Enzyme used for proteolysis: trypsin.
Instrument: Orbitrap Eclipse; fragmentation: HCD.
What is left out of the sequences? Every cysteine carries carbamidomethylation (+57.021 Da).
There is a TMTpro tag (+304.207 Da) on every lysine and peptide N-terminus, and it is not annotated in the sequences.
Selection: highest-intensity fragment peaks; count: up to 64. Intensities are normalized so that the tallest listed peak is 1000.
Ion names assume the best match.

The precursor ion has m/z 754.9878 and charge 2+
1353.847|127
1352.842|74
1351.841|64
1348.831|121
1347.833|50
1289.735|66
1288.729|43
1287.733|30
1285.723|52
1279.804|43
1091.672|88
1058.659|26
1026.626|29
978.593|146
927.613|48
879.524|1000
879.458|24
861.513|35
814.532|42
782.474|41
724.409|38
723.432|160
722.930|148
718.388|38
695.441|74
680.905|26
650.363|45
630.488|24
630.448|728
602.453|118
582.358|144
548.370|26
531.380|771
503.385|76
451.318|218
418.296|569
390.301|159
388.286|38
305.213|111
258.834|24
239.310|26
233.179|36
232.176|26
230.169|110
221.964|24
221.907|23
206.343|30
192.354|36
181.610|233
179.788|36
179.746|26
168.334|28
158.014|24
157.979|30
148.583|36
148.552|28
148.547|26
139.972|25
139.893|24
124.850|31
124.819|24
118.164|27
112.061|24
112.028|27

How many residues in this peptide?
It contains 8 residues.

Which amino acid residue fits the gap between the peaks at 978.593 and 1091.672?
The residue matching the gap of 113.079 is leucine or isoleucine (L/I), residue mass 113.084.

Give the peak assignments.
451.318 is y1 | 582.358 is y2 | 695.441 is y3 | 782.474 is y4 | 879.524 is y5 | 978.593 is y6 | 1091.672 is y7 | 418.296 is b1 | 531.380 is b2 | 630.448 is b3 | 814.532 is b5 | 927.613 is b6 | 1058.659 is b7 | 861.513 is y5-H2O | 390.301 is a1 | 503.385 is a2 | 602.453 is a3 | 305.213 is cleaved tag

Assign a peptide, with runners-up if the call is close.
LLVPSLMK
Reliability: 99%

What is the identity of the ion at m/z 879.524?
It is y5 at m/z 879.524: the last 5 residues (PSLMK), charge 1+.

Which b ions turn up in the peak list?
b1, b2, b3, b5, b6 and b7.

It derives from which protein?
Ubiquitin conjugation factor E4 B (UBE4B, O95155), residues 965 to 972.

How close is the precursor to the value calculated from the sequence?
Theoretical m/z 754.9901; mass error -3.1 ppm.